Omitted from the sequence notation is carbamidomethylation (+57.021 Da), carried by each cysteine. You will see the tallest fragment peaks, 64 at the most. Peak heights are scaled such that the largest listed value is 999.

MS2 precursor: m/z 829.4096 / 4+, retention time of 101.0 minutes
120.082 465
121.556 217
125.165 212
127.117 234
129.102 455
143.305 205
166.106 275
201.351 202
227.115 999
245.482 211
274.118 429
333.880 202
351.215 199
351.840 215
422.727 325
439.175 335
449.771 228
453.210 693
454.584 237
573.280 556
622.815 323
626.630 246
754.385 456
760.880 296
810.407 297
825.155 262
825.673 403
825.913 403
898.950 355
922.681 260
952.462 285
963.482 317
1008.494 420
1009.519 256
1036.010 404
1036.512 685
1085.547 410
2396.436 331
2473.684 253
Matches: {"DWHNTQLLHVFQEQLITGERTSVEPEHA": 0.60, "other": 0.40}
Neutral mass: 3313.609 Da
Identified fragments:
imm(F): 120.082
y2: 227.115
a2: 274.118
b3: 439.175
y4: 453.210
b9^2: 573.280
b10^2: 622.815
precursor-NH3^4: 825.155
b8: 1008.494
y18^2: 1036.010
y18^2 isotope: 1036.512
y19^2: 1085.547

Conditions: The sample comes from Trichoplusia ni. Sample details: strain: High Five cells; material: purified recombinant human UBR4/KCMF1/CALM1 complex with copurified insect proteins; extract: HisTrap affinity and size-exclusion purification. The sample was digested using Asp-N. The instrument was Orbitrap Exploris 480, and the fragmentation method was HCD.